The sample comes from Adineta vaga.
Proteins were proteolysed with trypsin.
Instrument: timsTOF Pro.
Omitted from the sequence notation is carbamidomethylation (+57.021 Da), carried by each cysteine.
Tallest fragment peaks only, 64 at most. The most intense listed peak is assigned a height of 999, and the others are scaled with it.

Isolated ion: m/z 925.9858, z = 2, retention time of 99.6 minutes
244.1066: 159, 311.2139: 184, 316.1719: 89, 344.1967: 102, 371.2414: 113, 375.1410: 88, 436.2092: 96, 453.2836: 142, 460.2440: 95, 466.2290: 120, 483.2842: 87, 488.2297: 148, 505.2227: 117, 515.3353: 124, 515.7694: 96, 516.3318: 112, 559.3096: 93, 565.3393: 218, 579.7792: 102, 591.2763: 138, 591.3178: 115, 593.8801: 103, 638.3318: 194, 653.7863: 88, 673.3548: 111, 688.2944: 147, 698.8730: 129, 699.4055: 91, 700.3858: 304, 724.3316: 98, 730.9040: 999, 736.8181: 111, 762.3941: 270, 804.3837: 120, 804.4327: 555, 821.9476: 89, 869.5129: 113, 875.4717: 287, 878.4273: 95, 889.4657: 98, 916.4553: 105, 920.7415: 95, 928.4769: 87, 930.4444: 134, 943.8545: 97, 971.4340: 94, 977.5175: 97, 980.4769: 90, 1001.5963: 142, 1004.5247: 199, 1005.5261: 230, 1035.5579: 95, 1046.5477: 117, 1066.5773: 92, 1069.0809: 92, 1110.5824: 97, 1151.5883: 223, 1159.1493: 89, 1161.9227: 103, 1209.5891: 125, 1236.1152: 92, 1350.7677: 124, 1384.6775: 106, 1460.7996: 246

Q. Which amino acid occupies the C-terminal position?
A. Arginine [R].

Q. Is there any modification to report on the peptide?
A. None.

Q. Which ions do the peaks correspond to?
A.
  515.3353 y4+
  762.3941 y6+
  875.4717 y7+
  1004.5247 y8+
  1151.5883 y9+
  1460.7996 y12+
  730.9040 y12++
  804.4327 y13++
  244.1066 b2+
  488.2297 b4+
  700.3858 b6+
  344.1967 internal-FPV
  699.4055 internal-PVLFEL
  1005.5261 y8+ M+1

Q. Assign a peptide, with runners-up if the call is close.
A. GWFPVLFELSCIINR (prob. 99%)